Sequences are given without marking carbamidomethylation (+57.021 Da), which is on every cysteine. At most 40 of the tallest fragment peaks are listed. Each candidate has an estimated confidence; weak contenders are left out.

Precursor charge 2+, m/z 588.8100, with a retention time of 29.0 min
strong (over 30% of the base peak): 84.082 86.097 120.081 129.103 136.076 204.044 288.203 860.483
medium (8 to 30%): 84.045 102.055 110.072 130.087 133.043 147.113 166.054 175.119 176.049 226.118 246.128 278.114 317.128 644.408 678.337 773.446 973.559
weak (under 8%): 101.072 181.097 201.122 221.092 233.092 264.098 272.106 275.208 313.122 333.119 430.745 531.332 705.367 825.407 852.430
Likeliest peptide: (+43.01)-CISELKDIR, probability 0.90
Mods: carbamylation on the N-terminus; Mass error: +7.3 ppm; Explained intensity: 54%; Protein: Plectin (PLEC, Q15149); Position in protein: 1122-1130; Residues whose order the peaks leave open: L5-D7
Annotation:
84.05  Imm-E-H2O
84.08  Imm-K-NH3
86.10  Imm-L/I
102.06  Imm-E
133.04  Imm-C(cam)
175.12  y1+
176.05  a1+
201.12  IS internal
204.04  b1+
288.20  y2+
317.13  b2+
430.75  y7++
644.41  y5+
773.45  y6+
860.48  y7+
973.56  y8+

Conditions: Sample origin: Homo sapiens. Sample details: material: lung tissue; clinical group: adjacent non-tumor lung; method: label-free LC-MS/MS, Q Exactive, basic reversed-phase fractionation; fraction: bRPLC fraction 09. Peptides were produced with trypsin as the protease. Fragmentation was done with HCD.